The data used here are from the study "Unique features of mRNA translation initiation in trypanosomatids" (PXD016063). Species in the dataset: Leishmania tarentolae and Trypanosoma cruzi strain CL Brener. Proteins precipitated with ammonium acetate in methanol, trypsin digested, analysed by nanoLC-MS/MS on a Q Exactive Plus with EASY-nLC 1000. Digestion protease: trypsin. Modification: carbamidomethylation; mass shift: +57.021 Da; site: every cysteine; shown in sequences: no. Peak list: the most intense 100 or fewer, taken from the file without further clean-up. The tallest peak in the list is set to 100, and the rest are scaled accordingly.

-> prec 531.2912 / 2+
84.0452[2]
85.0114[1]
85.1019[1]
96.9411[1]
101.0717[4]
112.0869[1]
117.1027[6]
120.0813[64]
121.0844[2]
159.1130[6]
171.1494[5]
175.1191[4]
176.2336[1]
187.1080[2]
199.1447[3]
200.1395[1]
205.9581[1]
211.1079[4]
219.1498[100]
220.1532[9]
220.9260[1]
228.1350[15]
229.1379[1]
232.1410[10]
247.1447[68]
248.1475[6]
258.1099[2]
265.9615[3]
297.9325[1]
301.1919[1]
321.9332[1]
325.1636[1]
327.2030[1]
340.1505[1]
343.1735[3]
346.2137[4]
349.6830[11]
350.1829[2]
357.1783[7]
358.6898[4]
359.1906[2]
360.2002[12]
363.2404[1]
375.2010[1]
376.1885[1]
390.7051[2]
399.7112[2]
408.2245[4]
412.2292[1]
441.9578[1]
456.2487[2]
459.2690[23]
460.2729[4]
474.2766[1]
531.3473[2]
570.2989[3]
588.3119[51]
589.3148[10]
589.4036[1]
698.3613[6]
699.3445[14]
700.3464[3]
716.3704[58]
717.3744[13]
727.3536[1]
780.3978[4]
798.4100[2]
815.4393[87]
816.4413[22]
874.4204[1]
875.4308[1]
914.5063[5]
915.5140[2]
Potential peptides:
  FVVQEVQGR: confident
Elemental formula: C47H76N14O14 | Monoisotopic mass: 1060.5665 Da | Mass error: +1.2 ppm | Backbone bonds with an ion: 8 of 8 | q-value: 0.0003 | Observed mass: 1060.568 Da | Residues whose order the peaks leave open: none
Peak labels:
175.1191 → y_1
232.1410 → y_2
360.2002 → y_3
459.2690 → y_4
588.3119 → y_5
716.3704 → y_6
358.6898 → y_6++
815.4393 → y_7
408.2245 → y_7++
914.5063 → y_8
247.1447 → b_2
346.2137 → b_3
474.2766 → b_4
343.1735 → y_3-NH3
570.2989 → y_5-H2O
698.3613 → y_6-H2O
699.3445 → y_6-NH3
349.6830 → y_6-H2O++
798.4100 → y_7-NH3
399.7112 → y_7-NH3++
219.1498 → a_2
171.1494 → internal VV-CO
199.1447 → internal VV
200.1395 → internal VQ-CO
228.1350 → internal VQ
258.1099 → internal QE
327.2030 → internal VVQ
357.1783 → internal VQE
456.2487 → internal VVQE
84.0452 → imm E-H2O
101.0717 → imm Q
112.0869 → imm R-NH3
120.0813 → imm F
121.0844 → imm F isotope
220.1532 → a_2 isotope
229.1379 → internal VQ isotope
248.1475 → b_2 isotope
350.1829 → y_6-H2O++ isotope
359.1906 → y_6++ isotope
460.2729 → y_4 isotope
589.3148 → y_5 isotope
700.3464 → y_6-NH3 isotope
717.3744 → y_6 isotope
816.4413 → y_7 isotope
915.5140 → y_8 isotope